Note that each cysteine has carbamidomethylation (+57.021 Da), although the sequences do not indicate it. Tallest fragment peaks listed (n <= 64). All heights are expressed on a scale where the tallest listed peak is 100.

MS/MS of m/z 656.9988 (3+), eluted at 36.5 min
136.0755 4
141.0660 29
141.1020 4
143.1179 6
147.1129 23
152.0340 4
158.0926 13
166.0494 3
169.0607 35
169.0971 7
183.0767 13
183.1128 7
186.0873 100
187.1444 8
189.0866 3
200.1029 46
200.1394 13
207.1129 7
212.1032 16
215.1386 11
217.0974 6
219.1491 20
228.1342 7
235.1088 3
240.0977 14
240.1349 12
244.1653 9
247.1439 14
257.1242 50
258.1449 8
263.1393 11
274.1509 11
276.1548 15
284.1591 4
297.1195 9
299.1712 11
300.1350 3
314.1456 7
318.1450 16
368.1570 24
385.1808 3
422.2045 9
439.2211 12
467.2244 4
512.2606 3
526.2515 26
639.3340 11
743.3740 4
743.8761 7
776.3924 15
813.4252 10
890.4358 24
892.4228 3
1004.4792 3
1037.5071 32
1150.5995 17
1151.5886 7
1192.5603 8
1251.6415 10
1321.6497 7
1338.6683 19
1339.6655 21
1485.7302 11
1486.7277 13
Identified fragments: b2 at 186.0873 | b3 at 257.1242 | internal AQ at 200.1029 | b2-NH3 at 169.0607 | y8 at 1037.5071 | y4 at 526.2515 | b4-NH3 at 368.1570 | y7 at 890.4358 | y1 at 147.1129 | y11+i at 1339.6655 | internal VF-CO at 219.1491 | y11 at 1338.6683 | y9 at 1150.5995 | y6 at 776.3924 | y2 at 276.1548 | internal VF at 247.1439 | b3-NH3 at 240.0977 | a2 at 158.0926 | y12+i at 1486.7277 | internal QV-CO at 200.1394 | y3 at 439.2211 | internal TL at 215.1386 | internal AQV at 299.1712 | y12 at 1485.7302 | y5 at 639.3340 | y10 at 1251.6415 | internal TL-CO at 187.1444 | y2-H2O at 258.1449 | internal NAQ at 314.1456 | y9+i at 1151.5886 | y11-NH3 at 1321.6497 | internal QV at 228.1342 | internal FS-CO at 207.1129 | internal FS-H2O at 217.0974 | b5-NH3 at 467.2244 | immonium Y at 136.0755 | y12^2 at 743.3740 | b4 at 385.1808 | internal FS at 235.1088 | internal ST at 189.0866 | internal LFNH at 512.2606
Peptide: ANAQVFSTLFNHLSYEK (high)
Error: +0.2 ppm
Intensity explained: 77%
Cleavages seen: 15 of 16
Measured neutral mass: 1967.975 Da
Residues whose order the peaks leave open: A1-N2

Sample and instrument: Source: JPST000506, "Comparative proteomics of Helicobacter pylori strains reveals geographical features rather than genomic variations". Sample conditions: organism: Helicobacter pylori. Proteins were proteolysed with trypsin.